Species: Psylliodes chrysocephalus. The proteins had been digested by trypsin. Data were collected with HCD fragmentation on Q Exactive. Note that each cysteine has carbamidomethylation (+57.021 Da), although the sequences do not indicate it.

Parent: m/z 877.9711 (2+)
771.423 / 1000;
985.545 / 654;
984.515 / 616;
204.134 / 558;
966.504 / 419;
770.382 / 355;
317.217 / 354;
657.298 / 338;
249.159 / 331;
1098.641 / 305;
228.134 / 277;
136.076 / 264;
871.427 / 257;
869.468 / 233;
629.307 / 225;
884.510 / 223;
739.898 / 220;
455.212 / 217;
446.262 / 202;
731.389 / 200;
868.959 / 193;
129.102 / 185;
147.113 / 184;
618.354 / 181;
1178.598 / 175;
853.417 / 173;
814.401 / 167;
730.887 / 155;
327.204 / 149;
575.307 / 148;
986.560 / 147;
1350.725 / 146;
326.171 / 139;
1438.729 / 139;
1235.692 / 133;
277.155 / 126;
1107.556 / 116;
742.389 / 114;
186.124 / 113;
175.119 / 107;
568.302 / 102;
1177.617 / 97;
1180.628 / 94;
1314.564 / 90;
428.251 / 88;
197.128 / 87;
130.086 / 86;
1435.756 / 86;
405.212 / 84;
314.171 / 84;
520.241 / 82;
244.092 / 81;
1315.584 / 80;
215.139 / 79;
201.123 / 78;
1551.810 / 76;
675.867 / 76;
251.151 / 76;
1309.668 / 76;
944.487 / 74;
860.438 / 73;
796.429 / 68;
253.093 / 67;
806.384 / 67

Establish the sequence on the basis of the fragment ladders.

Precursor (2+) at m/z 877.9711: neutral mass 1753.928 Da.

y ladder, starting at 19.018 for water plus a proton, read from the C-terminus:
y1 147.113: +128.095 = K
y2 204.134: +57.021 = G
y3 317.217: +113.083 = L/I
y4 446.262: +129.045 = E
y5 575.307: +129.045 = E
y7 771.423: +196.116 = a gap that fits P + V (order open)
y8 884.510: +113.087 = L/I
y9 985.545: +101.035 = T
y10 1098.641: +113.096 = L/I
y11 1235.692: +137.051 = H
y12 1350.725: +115.033 = D
Last y ion to MH+: 404.21 = a gap of unknown composition

b ladder, read from the N-terminal end, beginning with a proton (1.007):
b2 277.155: +276.148 = a gap that fits L/I + Y (order open)
b3 405.212: +128.057 = Q
b4 520.241: +115.029 = D
b5 657.298: +137.057 = H
b6 770.382: +113.084 = L/I
b7 871.427: +101.045 = T
b8 984.515: +113.088 = L/I
b10 1180.628: +196.113 = a gap that fits P + V (order open)
b11 1309.668: +129.040 = E
b12 1438.729: +129.061 = E
b13 1551.810: +113.081 = L/I
From the end of the b ladder to the whole peptide (MH+, less water): 185.11 = a gap that fits G + K (order open)

Result: [gap 276.148]QDHLTL[gap 196.113]EELGK, incomplete where a mass is shown. Read L as L or I.

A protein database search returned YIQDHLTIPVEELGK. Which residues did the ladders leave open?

The gap of 276.148 is YI, calculated 276.147.
The gap of 196.113 is PV, calculated 196.121.
Total: 1753.925 Da calculated, 1753.928 Da from the precursor.

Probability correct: 99%
Identified fragments: 147.113 [y1] | 204.134 [y2] | 317.217 [y3] | 446.262 [y4] | 575.307 [y5] | 771.423 [y7] | 884.510 [y8] | 985.545 [y9] | 1098.641 [y10] | 1235.692 [y11] | 618.354 [y11++] | 1350.725 [y12] | 675.867 [y12++] | 739.898 [y13++] | 796.429 [y14++] | 277.155 [b2] | 405.212 [b3] | 520.241 [b4] | 657.298 [b5] | 770.382 [b6] | 871.427 [b7] | 984.515 [b8] | 1180.628 [b10] | 1309.668 [b11] | 1438.729 [b12] | 1551.810 [b13] | 129.102 [y1-H2O] | 130.086 [y1-NH3] | 186.124 [y2-H2O] | 428.251 [y4-H2O] | 730.887 [y13-H2O++] | 731.389 [y13-NH3++] | 853.417 [b7-H2O] | 966.504 [b8-H2O] | 249.159 [a2] | 629.307 [a5] | 742.389 [a6] | 868.959 [precursor-H2O++] | 197.128 [PV internal] | 215.139 [LT internal] | 244.092 [QD internal] | 251.151 [HL internal] | 253.093 [DH internal] | 326.171 [PVE internal] | 455.212 [PVEE internal] | 568.302 [PVEEL internal] | 136.076 [Imm-Y] | 869.468 [precursor-H2O++ 13C]